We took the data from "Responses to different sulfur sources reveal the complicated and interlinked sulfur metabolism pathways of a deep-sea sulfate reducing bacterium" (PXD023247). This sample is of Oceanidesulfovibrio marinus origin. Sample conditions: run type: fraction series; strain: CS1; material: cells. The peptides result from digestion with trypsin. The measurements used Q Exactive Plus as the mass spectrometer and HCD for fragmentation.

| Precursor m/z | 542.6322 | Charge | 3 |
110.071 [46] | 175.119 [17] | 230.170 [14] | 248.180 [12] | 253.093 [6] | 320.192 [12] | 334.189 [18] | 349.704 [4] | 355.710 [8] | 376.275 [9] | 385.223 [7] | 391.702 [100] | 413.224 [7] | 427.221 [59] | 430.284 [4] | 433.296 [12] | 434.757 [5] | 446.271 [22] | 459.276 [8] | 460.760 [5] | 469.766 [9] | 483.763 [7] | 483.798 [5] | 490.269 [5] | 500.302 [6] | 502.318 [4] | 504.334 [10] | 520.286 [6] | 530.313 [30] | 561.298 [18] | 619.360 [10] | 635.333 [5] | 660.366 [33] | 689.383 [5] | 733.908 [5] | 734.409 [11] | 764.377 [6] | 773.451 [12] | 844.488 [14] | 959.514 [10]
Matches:
- [TMT6plex]-QTAHDAIVDTVAR: confident
Modifications: a TMT 6/10/11-plex tag on the N-terminus
Molecular formula: C66[13C]4H117N20[15N]O23
Error: +0.7 ppm
Bond coverage: 9 of 12
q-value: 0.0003
From protein: Small ribosomal subunit protein uS2 (rpsB, A0A6P1ZKW0)
Taxon: Oceanidesulfovibrio marinus
Measured neutral mass: 1624.875 Da
Matched peaks:
| m/z | ion |
|---|---|
| 391.702 | b5^2 |
| 427.221 | b6^2 |
| 110.071 | imm. H |
| 660.366 | y6 |
| 530.313 | b3 |
| 446.271 | y4 |
| 334.189 | b4^2 |
| 561.298 | y5 |
| 175.119 | y1 |
| 844.488 | y8 |
| 230.170 | cleaved tag |
| 773.451 | y7 |
| 959.514 | y9 |
| 459.276 | b2 |
| 483.763 | b7^2 |
| 253.093 | int. HD |
| 502.318 | a3 |